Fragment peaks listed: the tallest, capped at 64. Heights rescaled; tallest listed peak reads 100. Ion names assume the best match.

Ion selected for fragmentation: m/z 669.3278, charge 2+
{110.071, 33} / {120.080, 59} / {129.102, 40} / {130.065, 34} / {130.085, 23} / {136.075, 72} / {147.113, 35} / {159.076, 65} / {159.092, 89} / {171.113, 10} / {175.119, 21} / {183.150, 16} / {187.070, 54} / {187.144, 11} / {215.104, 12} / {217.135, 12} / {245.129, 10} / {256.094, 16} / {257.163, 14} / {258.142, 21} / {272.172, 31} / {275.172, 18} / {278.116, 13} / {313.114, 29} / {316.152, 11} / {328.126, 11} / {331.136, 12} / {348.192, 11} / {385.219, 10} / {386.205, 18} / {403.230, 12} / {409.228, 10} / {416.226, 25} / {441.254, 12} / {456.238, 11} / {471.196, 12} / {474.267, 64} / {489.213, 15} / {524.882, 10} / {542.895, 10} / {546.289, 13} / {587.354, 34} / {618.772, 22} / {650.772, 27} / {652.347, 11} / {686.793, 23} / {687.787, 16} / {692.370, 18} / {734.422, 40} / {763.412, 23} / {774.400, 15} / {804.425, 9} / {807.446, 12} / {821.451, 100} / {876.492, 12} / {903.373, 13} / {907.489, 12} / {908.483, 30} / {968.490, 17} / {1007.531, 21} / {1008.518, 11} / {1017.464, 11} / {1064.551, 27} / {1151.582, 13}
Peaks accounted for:
120.080: immonium F
129.102: y1-H2O
130.085: y1-NH3
147.113: y1
159.076: a2
159.092: immonium W
187.070: b2
256.094: b3-H2O
257.163: y2-H2O
258.142: y2-NH3
275.172: y2
313.114: b4-H2O
348.192: int. SFI
385.219: y3-H2O
386.205: y3-NH3
403.230: y3
474.267: y4
587.354: y5
734.422: y6
804.425: y7-NH3
821.451: y7
1007.531: y8
1064.551: y9
1151.582: y10
Candidates:
* DASGWSFIAQQK, probability 0.99
PTMs: none
Formula: C60H88N16O19
Order not shown by the fragments: D1-A2

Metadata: The digest was prepared with trypsin. Instrument used: Orbitrap Exploris 480. Fragmentation used: HCD.